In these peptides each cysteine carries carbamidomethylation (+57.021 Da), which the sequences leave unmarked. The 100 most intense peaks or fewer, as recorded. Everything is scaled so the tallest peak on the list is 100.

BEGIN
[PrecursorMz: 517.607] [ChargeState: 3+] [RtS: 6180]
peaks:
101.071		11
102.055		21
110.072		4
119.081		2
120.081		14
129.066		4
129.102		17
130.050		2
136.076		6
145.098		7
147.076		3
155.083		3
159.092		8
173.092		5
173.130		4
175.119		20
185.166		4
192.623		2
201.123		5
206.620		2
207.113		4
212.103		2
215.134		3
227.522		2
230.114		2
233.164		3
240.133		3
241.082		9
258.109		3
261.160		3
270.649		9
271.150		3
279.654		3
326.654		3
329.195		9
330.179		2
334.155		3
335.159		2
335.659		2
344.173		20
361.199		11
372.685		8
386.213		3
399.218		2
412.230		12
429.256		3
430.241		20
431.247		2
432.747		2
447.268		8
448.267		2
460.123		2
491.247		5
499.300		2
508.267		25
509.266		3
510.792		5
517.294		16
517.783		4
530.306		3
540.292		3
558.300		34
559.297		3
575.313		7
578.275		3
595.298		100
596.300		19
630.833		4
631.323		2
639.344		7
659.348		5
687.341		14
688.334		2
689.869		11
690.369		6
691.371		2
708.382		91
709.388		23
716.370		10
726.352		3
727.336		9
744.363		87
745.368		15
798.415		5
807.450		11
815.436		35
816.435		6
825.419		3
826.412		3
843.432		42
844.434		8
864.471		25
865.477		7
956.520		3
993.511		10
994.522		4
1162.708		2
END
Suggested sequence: RTATQEGVISFWR
Assignment confidence: 0.99
Alternative assignments: none close
Calculated mass: 1549.8001 Da
Share of listed intensity explained: 82%
Backbone bonds with an ion: 10 of 12
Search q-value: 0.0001
Protein: ADP,ATP carrier protein 2 (PET9, P18239)
Organism: Saccharomyces cerevisiae
Precursor neutral mass: 1549.799 Da
Order taken from the database: R1-A3
Matched peaks:
y1 175.119
y2 361.199
y3 508.267
y4 595.298
y5 708.382
y6 807.450
y7 864.471
y8 993.511
b3 329.195
b4 430.241
b5 558.300
b5²⁺ 279.654
b6 687.341
b6²⁺ 344.173
b7 744.363
b7²⁺ 372.685
b8 843.432
b9 956.520
y4-NH3 578.275
b4-H2O 412.230
b4-H2O²⁺ 206.620
b4-NH3²⁺ 207.113
b5-H2O 540.292
b5-H2O²⁺ 270.649
b6-NH3²⁺ 335.659
b7-H2O 726.352
b7-NH3 727.336
b8-H2O 825.419
b8-NH3 826.412
a5 530.306
a6 659.348
a7 716.370
a8 815.436
int(TA-CO) 145.098
int(TA-H2O) 155.083
int(TA) 173.092
int(IS-CO) 173.130
int(IS) 201.123
int(TQ-H2O) 212.103
int(TQ) 230.114
int(QE) 258.109
int(FW) 334.155
imm. Q 101.071
imm. E 102.055
imm. F 120.081
imm. W 159.092
b5-H2O²⁺+i 271.150
b4+i 431.247
y3+i 509.266
y4+i 596.300
y5+i 709.388
b7+i 745.368
a8+i 816.435
b8+i 844.434
y7+i 865.477
y8+i 994.522

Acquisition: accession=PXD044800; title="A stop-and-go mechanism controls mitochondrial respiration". The sample derives from Saccharomyces cerevisiae. Experimental condition: material: mitochondria. Digest: trypsin. Acquisition instrument: Orbitrap Exploris 480.